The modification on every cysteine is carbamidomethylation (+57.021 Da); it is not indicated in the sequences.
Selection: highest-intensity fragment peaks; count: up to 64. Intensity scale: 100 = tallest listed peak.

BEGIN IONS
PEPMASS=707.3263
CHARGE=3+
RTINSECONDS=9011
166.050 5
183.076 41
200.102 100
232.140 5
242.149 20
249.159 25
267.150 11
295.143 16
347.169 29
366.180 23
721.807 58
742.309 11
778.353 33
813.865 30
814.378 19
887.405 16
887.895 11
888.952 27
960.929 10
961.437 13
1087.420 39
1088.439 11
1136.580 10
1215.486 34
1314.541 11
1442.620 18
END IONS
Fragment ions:
| m/z | ion |
|---|---|
| 232.140 | y2 +GR |
| 742.309 | y6 |
| 1087.420 | y9 +SEE |
| 1215.486 | y10 +Q |
| 1314.541 | y11 +V |
| 1442.620 | y13 +GA |
| 721.807 | y13++ |
| 778.353 | y14++ +L |
| 813.865 | y15++ +A |
| 887.405 | y16++ +F |
| 960.929 | y17++ +F |
| 200.102 | b2 +AQ |
| 347.169 | b3 +F |
| 183.076 | b2-NH3 |
| 242.149 | int(ALG) |
| 267.150 | int(FF-CO) |
| 295.143 | int(FF) |
| 366.180 | int(FFA) |
| 961.437 | y17++ isotope |
Assignment: AQFFALGAVQSEEHDEEGR (99%)
PTMs: none | Share of listed intensity explained: 83% | Protein match: GTPase HflX (hflX, Q88DD4) | Location: 382-400 | Organism: Pseudomonas putida | Observed mass: 2118.957 Da

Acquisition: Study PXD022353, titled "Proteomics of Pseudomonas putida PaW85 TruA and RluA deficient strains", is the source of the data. The biological material was derived from Pseudomonas putida KT2440. Recorded for this sample: strain: PaW85 (KT2440 isogenic); material: whole cells; genotype: wild type; medium: M9 glucose + casamino acids; time: mid-log phase. Protease: trypsin. Acquired on LTQ Orbitrap XL.